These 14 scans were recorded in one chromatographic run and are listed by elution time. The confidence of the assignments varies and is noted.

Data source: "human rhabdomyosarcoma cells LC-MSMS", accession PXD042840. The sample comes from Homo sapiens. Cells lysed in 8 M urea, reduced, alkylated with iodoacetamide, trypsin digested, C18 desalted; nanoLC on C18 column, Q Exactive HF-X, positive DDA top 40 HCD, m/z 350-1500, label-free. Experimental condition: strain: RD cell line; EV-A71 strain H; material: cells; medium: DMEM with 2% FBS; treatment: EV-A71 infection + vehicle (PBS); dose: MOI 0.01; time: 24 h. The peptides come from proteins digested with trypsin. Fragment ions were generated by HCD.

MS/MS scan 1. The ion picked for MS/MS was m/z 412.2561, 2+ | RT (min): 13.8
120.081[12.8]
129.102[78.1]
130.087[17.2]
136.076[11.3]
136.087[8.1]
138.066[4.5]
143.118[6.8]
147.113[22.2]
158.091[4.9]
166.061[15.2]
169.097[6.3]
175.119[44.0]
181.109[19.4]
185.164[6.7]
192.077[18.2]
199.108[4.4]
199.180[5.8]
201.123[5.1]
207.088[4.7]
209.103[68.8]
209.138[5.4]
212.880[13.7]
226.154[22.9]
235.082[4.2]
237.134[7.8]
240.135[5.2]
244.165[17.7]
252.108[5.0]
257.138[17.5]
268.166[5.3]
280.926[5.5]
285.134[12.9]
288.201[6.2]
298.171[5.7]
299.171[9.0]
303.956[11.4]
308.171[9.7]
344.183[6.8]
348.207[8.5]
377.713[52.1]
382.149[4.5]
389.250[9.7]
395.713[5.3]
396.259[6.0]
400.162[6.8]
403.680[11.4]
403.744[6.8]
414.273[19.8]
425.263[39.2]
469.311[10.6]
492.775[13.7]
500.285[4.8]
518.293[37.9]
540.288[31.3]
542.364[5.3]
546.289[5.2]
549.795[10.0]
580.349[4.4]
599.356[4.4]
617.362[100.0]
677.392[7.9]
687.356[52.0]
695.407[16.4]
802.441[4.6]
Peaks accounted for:
y1: 147.113
y2: 244.165
y4: 469.311
y6: 695.407
y6^2: 348.207
b2: 226.154
b5: 580.349
b6: 677.392
y1-H2O: 129.102
y1-NH3: 130.087
p-NH3^2: 403.744
Assignment: KPEPKPK
Conf.: 60%

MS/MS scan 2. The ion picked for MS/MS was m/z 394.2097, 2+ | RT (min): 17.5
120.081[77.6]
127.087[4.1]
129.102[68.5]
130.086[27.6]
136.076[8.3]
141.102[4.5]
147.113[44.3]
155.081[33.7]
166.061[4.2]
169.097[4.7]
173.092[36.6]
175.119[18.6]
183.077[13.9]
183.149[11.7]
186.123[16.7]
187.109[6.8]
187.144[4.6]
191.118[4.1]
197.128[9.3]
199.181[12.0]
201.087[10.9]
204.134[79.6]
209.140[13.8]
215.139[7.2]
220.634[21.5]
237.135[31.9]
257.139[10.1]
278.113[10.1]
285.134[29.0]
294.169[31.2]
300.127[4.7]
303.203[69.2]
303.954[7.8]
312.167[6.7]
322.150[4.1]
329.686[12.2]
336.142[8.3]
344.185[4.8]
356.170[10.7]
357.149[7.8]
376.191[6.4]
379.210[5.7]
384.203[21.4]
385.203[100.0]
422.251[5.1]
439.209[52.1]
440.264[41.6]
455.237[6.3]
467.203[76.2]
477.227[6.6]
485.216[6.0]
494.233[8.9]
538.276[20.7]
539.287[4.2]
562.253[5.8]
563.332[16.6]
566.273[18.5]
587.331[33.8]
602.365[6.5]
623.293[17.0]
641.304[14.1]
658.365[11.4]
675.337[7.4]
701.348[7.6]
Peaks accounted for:
y1: 147.113
y2: 204.134
y3: 303.203
y4: 440.264
y4^2: 220.634
y5: 587.331
y5^2: 294.169
y6: 658.365
y6^2: 329.686
b2: 201.087
b4: 485.216
b6: 641.304
y1-H2O: 129.102
y1-NH3: 130.086
y2-H2O: 186.123
y2-NH3: 187.109
y4-H2O: 422.251
b2-H2O: 183.077
b4-H2O: 467.203
b5-H2O: 566.273
b6-H2O: 623.293
a2: 173.092
p-H2O^2: 385.203
int(HV-CO): 209.140
int(HV): 237.135
int(FH-CO): 257.139
int(FH): 285.134
int(AFH): 356.170
int(FHV): 384.203
int(AFHV): 455.237
imm F: 120.081
Assignment: EAFHVGK
Conf.: 99%

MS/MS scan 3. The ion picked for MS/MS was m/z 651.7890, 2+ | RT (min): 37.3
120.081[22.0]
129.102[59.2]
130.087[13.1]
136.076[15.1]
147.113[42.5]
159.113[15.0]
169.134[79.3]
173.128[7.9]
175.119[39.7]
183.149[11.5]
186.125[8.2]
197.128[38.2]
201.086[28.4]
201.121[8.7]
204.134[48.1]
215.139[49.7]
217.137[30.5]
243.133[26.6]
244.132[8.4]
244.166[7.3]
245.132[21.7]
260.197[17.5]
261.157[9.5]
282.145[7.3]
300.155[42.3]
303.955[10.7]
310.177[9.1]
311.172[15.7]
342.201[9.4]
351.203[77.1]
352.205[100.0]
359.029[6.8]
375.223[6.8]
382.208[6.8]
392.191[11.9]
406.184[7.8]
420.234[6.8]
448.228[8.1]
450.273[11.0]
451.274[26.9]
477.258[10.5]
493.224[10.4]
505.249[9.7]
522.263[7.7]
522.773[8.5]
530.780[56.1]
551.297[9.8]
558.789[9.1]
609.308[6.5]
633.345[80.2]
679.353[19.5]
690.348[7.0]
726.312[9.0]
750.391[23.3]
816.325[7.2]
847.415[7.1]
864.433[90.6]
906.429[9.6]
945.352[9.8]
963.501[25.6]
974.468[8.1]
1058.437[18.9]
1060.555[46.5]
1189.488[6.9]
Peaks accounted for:
y1: 147.113
y2: 261.157
y7: 816.325
y8: 945.352
y9: 1058.437
y10: 1189.488
b2: 245.132
y1-H2O: 129.102
y1-NH3: 130.087
y2-NH3: 244.132
a2: 217.137
Assignment: LMIEMDGTENK plus a sodium ion in place of a proton (+21.982 Da), site not determined
Conf.: 40%

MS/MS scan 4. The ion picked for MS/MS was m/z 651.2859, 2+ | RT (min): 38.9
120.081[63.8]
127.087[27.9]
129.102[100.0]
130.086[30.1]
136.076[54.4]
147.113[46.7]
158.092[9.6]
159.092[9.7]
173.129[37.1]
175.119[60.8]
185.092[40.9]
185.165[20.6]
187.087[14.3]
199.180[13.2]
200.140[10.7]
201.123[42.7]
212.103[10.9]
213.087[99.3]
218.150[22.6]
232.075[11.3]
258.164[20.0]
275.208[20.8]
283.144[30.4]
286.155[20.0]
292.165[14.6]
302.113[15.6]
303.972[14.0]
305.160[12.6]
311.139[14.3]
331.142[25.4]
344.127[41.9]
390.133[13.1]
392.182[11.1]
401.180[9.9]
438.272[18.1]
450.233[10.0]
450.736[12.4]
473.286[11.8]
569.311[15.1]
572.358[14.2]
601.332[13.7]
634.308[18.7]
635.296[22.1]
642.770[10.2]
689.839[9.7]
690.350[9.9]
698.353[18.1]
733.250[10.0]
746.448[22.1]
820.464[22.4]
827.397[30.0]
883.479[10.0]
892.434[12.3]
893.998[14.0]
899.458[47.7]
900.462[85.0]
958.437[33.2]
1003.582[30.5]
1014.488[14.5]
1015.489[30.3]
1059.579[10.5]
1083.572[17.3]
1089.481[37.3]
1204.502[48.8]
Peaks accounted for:
y1: 147.113
y2: 275.208
y3: 438.272
y4: 569.311
y5: 698.353
y6: 827.397
y7: 958.437
y8: 1089.481
y9: 1204.502
b2: 213.087
b3: 344.127
b6: 733.250
y1-H2O: 129.102
y1-NH3: 130.086
a2: 185.092
p-NH3^2: 642.770
int(MEE): 390.133
imm Y: 136.076
Assignment: PDMMEEMYKK
Conf.: 99%

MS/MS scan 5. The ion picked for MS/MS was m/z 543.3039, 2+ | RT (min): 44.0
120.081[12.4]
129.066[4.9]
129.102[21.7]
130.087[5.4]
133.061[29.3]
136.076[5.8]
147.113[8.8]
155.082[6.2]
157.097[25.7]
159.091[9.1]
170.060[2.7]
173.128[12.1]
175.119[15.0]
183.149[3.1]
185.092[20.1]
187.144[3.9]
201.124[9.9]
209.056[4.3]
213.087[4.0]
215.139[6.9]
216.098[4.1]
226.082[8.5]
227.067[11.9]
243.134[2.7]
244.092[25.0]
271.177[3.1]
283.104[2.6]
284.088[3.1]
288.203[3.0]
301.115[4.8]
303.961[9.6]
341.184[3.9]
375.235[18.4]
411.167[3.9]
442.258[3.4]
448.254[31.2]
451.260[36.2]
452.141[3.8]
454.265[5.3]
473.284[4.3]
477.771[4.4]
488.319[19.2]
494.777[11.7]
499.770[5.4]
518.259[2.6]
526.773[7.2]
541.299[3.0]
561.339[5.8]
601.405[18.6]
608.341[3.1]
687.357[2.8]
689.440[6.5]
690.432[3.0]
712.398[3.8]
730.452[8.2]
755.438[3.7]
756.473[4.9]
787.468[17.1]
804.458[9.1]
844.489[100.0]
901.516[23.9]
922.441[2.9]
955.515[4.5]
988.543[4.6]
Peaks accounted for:
y1: 147.113
y4: 448.254
y5: 561.339
y6: 689.440
y7: 804.458
y8: 901.516
y8^2: 451.260
y9: 988.543
y9^2: 494.777
b2: 185.092
y1-H2O: 129.102
y1-NH3: 130.087
y8-H2O^2: 442.258
a2: 157.097
int(PDK): 341.184
int(PDKL): 454.265
int(PDKLPG): 608.341
imm F: 120.081
Assignment: PSPDKLPGFK
Conf.: 99%

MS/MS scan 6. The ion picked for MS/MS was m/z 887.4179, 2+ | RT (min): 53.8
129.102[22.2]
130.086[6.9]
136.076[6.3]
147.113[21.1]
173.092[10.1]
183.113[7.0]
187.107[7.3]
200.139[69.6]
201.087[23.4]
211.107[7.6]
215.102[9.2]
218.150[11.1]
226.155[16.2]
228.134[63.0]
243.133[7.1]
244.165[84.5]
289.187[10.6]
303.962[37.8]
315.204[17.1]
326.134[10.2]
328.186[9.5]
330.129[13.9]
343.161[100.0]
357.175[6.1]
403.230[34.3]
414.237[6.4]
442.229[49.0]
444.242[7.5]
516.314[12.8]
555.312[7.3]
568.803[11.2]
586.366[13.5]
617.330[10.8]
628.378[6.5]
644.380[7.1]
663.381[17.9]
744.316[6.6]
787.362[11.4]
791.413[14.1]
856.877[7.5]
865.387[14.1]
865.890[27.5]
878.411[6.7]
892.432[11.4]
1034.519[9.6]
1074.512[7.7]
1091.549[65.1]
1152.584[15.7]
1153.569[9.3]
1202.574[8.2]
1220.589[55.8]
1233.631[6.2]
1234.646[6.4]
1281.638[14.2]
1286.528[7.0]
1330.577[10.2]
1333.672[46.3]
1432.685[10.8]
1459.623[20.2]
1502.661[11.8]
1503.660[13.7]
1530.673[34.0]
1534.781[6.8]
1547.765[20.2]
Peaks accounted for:
y1: 147.113
y2: 244.165
y3: 315.204
y4: 444.242
y8: 892.432
y10: 1152.584
y11: 1281.638
y13^2: 787.362
b2: 201.087
b3: 330.129
b11: 1330.577
b12: 1459.623
b13: 1530.673
y1-H2O: 129.102
y1-NH3: 130.086
y2-H2O: 226.155
a2: 173.092
a13: 1502.661
p-H2O^2: 878.411
imm Y: 136.076
a13+i: 1503.660
Assignment: AEEYEFLTPVEEAPK with a sodium ion in place of a proton (+21.982 Da) (unlocalised)
Conf.: 90%

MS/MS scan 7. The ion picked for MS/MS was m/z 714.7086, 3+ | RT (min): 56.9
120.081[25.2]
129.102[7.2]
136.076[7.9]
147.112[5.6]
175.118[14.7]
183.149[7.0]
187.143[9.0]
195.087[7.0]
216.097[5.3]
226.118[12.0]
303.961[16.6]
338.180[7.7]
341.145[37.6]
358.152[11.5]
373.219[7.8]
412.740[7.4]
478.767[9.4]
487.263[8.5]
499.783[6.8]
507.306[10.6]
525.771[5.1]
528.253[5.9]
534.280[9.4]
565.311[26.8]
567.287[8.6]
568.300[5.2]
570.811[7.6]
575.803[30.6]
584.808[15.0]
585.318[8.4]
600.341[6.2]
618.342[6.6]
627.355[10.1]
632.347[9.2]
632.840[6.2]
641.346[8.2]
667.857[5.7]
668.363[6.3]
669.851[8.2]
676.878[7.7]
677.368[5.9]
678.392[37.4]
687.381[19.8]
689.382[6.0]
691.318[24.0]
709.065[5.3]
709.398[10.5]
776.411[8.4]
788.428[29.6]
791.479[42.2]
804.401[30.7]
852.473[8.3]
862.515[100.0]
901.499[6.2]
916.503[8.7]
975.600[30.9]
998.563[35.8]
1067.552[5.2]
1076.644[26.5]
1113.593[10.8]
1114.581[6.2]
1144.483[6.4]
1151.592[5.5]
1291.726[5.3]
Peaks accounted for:
y1: 175.118
y4: 565.311
y5: 678.392
y11^2: 667.857
imm F: 120.081
imm Y: 136.076
y11^2+i: 668.363
Assignment: KSTDNLFPEQKSSLNYLR picked at isotope +2
Conf.: 70%
Could also be: FLQSRKHC(cam)PLAIDC(cam)LQR - 5%; KSTDN(deam)LFPEQKSSLNYLR picked at isotope +1 - 5%

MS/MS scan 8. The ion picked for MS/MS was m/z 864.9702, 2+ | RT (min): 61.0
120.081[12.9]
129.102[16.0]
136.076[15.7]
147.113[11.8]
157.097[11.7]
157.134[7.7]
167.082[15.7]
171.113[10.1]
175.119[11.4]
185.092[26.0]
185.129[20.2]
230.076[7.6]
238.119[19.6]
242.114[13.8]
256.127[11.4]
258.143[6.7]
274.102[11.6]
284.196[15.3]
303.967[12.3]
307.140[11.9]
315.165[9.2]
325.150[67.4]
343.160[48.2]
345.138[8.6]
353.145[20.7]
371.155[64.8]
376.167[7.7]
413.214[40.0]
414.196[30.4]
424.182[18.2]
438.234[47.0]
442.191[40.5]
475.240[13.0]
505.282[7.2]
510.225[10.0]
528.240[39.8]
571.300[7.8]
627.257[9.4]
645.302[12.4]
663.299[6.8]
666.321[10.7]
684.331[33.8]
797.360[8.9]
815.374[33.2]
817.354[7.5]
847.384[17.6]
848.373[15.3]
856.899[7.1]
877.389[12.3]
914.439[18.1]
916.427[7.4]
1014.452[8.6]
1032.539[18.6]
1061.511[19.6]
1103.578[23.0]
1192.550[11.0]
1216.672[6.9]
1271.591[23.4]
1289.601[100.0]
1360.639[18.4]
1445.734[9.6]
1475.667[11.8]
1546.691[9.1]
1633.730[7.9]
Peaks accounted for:
y1: 147.113
y4: 505.282
y9: 1032.539
y10: 1103.578
y11: 1216.672
y13: 1445.734
b2: 185.129
b3: 284.196
y1-H2O: 129.102
a2: 157.134
Assignment: LAVN(deam)NIAGIEEVNMIK
Conf.: 45%
Could also be: LAVNN(deam)IAGIEEVNMIK - 35%

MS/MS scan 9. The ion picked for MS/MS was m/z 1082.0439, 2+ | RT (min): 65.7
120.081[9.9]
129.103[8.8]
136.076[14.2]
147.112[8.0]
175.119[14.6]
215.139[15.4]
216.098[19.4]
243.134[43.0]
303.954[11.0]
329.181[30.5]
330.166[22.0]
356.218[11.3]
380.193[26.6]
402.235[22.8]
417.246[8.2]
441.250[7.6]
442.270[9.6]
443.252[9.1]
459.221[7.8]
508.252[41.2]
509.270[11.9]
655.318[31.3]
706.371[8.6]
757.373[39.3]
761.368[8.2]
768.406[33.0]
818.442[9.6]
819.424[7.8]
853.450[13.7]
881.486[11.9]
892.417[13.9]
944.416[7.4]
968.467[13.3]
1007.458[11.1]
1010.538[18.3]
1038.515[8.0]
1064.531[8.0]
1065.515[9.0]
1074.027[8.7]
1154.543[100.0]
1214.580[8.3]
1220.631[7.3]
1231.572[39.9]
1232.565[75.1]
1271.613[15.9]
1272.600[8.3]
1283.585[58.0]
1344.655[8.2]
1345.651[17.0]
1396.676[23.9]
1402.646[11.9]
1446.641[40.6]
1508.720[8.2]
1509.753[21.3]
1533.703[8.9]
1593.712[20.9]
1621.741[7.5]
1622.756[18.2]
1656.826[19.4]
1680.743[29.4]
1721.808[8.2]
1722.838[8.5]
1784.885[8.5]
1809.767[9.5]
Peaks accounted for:
y1: 175.119
y3: 417.246
y6: 761.368
y7: 892.417
y8: 1007.458
y10: 1232.565
y11: 1345.651
y12: 1508.720
y13: 1622.756
y14: 1721.808
b2: 216.098
b3: 329.181
b4: 442.270
b7: 818.442
imm Y: 136.076
Assignment: TNLIVNYLPQN(deam)MTQDELR
Conf.: 98%

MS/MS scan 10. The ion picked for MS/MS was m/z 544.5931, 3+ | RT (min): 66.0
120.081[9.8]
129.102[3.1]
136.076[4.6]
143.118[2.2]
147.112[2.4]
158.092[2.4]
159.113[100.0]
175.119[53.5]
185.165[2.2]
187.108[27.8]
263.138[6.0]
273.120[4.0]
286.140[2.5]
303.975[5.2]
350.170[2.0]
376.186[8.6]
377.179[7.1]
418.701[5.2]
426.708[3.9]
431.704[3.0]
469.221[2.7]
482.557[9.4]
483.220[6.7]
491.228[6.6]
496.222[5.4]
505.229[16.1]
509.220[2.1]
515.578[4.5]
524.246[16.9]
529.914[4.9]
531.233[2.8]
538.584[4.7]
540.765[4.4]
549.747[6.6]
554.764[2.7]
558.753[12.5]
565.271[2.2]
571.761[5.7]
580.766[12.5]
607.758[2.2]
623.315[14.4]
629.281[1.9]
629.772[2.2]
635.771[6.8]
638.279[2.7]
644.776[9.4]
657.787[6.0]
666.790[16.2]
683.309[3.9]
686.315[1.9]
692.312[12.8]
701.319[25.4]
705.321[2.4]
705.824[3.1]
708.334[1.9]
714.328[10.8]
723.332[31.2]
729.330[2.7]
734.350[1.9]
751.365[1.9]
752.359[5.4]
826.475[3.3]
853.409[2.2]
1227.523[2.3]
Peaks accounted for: no ion series assigned
Assignment: none found

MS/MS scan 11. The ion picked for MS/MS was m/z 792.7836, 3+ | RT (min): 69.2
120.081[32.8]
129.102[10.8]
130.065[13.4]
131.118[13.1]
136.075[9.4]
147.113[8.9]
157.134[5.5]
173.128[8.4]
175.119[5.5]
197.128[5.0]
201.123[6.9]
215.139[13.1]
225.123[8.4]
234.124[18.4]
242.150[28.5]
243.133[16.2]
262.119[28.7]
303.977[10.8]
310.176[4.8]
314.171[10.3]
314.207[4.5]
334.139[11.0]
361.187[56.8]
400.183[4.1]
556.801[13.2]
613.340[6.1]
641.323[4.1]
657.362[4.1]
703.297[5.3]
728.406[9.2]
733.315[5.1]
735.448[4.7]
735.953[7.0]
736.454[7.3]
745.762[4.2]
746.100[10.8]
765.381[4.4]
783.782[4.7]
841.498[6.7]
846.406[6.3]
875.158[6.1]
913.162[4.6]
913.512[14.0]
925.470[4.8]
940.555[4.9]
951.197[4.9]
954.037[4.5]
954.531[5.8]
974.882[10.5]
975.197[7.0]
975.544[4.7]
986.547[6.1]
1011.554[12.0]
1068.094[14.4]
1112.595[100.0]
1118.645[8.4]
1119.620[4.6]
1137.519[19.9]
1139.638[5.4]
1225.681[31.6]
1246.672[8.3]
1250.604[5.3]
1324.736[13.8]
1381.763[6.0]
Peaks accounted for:
y1: 147.113
y5: 657.362
y6: 728.406
y7: 841.498
y8: 940.555
y10: 1139.638
y12: 1381.763
y17^2: 954.037
y18^2: 1011.554
y19^2: 1068.094
b2: 242.150
b6: 641.323
y1-H2O: 129.102
b2-NH3: 225.123
y17^2+i: 954.531
Assignment: LQLN(deam)GNLQLELAQVLAQERPK
Conf.: 80%
Could also be: LQLNGN(deam)LQLELAQVLAQERPK - 20%

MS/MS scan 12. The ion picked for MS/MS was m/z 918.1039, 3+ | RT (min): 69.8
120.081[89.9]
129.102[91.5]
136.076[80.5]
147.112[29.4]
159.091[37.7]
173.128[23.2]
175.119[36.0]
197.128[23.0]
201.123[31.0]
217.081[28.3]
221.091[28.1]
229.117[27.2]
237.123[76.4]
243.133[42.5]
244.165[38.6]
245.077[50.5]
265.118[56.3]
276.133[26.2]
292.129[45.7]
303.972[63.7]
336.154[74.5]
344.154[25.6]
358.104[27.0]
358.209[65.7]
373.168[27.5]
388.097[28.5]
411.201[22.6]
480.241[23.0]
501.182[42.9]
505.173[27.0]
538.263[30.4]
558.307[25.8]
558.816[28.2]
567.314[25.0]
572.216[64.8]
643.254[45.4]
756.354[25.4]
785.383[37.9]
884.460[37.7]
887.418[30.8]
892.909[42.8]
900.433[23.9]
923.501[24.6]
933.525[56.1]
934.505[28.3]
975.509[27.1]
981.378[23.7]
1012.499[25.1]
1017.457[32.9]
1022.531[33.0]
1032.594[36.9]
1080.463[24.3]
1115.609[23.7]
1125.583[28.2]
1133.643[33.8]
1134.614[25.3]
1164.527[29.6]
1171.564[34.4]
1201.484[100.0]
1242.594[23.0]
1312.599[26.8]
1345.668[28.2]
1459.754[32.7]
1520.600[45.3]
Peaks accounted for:
y10: 1201.484
y13: 1520.600
b2: 221.091
b3: 292.129
b5: 538.263
b9: 933.525
b10: 1032.594
b11: 1133.643
b11^2: 567.314
y2-H2O: 243.133
b11-H2O: 1115.609
b11-H2O^2: 558.307
b11-NH3^2: 558.816
int(GAF): 276.133
int(TVGD): 373.168
imm F: 120.081
imm Y: 136.076
Assignment: YGAFVKPAVVTVGDFPEEDYGLDEI, carrying a sodium ion in place of a proton (+21.982 Da) at an undetermined site
Conf.: 40%

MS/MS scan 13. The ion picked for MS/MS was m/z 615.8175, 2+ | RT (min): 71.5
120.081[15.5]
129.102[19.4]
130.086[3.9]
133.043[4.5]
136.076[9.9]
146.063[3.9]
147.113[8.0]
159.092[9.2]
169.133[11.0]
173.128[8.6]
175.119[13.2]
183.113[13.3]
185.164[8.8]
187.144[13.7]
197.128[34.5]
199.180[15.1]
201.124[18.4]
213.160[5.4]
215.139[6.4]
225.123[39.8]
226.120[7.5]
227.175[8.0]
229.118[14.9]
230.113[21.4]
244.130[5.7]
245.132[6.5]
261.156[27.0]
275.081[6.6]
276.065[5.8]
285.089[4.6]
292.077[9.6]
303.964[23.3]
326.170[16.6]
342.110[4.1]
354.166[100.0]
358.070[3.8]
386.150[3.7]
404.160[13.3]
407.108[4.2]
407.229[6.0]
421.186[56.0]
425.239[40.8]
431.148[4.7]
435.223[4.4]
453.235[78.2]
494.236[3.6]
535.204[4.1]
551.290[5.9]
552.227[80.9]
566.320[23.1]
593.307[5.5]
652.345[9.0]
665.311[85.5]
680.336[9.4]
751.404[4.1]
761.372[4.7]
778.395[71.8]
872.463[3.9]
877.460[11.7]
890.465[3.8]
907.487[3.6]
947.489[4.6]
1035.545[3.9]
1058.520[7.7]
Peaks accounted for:
y1: 147.113
y2: 261.156
y3: 421.186
y4: 552.227
y5: 665.311
y6: 778.395
y7: 877.460
y9^2: 551.290
b3: 354.166
b4: 453.235
b5: 566.320
y1-H2O: 129.102
y1-NH3: 130.086
y2-NH3: 244.130
y3-NH3: 404.160
y4-NH3: 535.204
y6-NH3: 761.372
b2-H2O: 225.123
b4-H2O: 435.223
a2: 215.139
a3: 326.170
a4: 425.239
int(VL-CO): 185.164
int(LL-CO): 199.180
int(VL): 213.160
int(LL): 227.175
int(LM): 245.132
int(C(cam)N): 275.081
int(MC(cam)): 292.077
imm C(cam): 133.043
Assignment: ELE(-h2o)VLLMC(cam)NK
Conf.: 50%
Could also be: E(-h2o)LEVLLMC(cam)NK - 40%

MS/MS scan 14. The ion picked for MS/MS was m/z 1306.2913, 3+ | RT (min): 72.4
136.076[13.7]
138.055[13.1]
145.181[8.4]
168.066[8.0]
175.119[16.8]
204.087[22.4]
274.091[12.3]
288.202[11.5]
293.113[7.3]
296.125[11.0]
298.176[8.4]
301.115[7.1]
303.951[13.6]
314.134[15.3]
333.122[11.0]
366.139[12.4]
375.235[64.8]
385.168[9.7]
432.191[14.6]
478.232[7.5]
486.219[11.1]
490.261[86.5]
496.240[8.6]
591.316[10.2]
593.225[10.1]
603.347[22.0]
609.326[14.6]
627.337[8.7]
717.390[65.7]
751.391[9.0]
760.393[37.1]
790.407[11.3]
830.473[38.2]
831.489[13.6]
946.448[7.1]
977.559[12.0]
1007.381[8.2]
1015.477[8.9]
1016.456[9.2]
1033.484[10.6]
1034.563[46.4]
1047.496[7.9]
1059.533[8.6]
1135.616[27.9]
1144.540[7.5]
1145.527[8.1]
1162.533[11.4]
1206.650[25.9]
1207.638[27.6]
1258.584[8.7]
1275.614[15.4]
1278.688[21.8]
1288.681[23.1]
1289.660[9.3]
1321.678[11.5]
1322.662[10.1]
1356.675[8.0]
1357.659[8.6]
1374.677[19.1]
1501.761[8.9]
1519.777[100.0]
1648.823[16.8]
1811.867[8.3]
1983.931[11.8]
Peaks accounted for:
y1: 175.119
y2: 288.202
y3: 375.235
y4: 490.261
y5: 603.347
y6: 717.390
y7: 830.473
y9: 1034.563
y10: 1135.616
y11: 1206.650
y12: 1321.678
y14: 1519.777
y14^2: 760.393
y15: 1648.823
y16: 1811.867
y18: 1983.931
b3: 314.134
b6: 627.337
b7: 790.407
b9: 1033.484
b10: 1162.533
b11: 1275.614
b12: 1374.677
y14-H2O: 1501.761
y14-H2O^2: 751.391
y19-H2O^2: 1047.496
b3-H2O: 296.125
b5-H2O: 496.240
b6-H2O: 609.326
b9-H2O: 1015.477
b9-NH3: 1016.456
b11-NH3: 1258.584
b12-H2O: 1356.675
b12-NH3: 1357.659
int(YE): 293.113
int(SPL): 298.176
int(QGD): 301.115
int(SMN): 333.122
int(VSMN): 432.191
int(SLYN): 478.232
int(NEEL): 486.219
imm Y: 136.076
Assignment: ESPLSLYNEELVSMNVQGDYEPTDATGFININ(deam)SLR
Conf.: 99%